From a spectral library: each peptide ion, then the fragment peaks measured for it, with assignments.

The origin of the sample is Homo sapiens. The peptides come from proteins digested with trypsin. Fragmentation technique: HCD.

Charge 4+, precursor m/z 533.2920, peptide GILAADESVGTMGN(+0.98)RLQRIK
102.056 = 0.07 Imm-E
110.072 = 0.06
115.087 = 0.11 internal AA-28
120.081 = 0.21
129.103 = 0.12 y1-18
130.087 = 0.09 y1-17
136.076 = 0.06
141.066 = 0.06 internal GT-18
143.082 = 0.09 internal AA
143.118 = 0.91 a2
147.113 = 0.16 y1
157.134 = 0.28 internal LA-28
159.077 = 0.06 internal GT
159.113 = 0.05
162.092 = 0.06
171.113 = 0.28 b2
173.129 = 0.10
185.129 = 0.28 internal LA
187.072 = 0.10 internal AD
201.124 = 0.07
202.083 = 0.07
207.113 = 0.67
217.083 = 0.06 internal ES
235.108 = 0.11
239.176 = 0.05
245.077 = 0.12 internal DE
258.109 = 0.09 internal AAD
260.198 = 0.08 y2
284.198 = 0.13 b3
314.099 = 0.05 internal DES-18
316.114 = 0.04 internal ADE
332.111 = 0.04 internal DES
371.194 = 0.05 internal LAAD
407.276 = 0.14 y6(2+)
493.300 = 0.19 y8(2+)
558.821 = 0.21 y9(2+)
573.808 = 0.17
588.842 = 0.08
589.345 = 0.10
609.345 = 0.15 y10(2+)
623.342 = 0.04
628.850 = 0.16 y11-18(2+)
629.347 = 0.18 y11-17(2+)
637.856 = 1.00 y11(2+)
646.357 = 0.07
666.857 = 0.04
678.383 = 0.06 y12-18(2+)
681.875 = 0.21
682.376 = 0.30
687.390 = 0.24 y12(2+)
721.901 = 0.06 y13-18(2+)
722.399 = 0.08 y13-17(2+)
722.899 = 0.08 y13-17(2+) isotope
730.906 = 0.38 y13(2+)
786.420 = 0.08 y14-18(2+)
786.920 = 0.09 y14-17(2+)
795.428 = 0.19 y14(2+)
824.408 = 0.05
843.932 = 0.06 y15-18(2+)
844.432 = 0.07 y15-17(2+)
852.940 = 0.22 y15(2+)
879.458 = 0.05 y16-18(2+)
888.460 = 0.25 y16(2+)
923.980 = 0.13 y17(2+)
How sure: 95%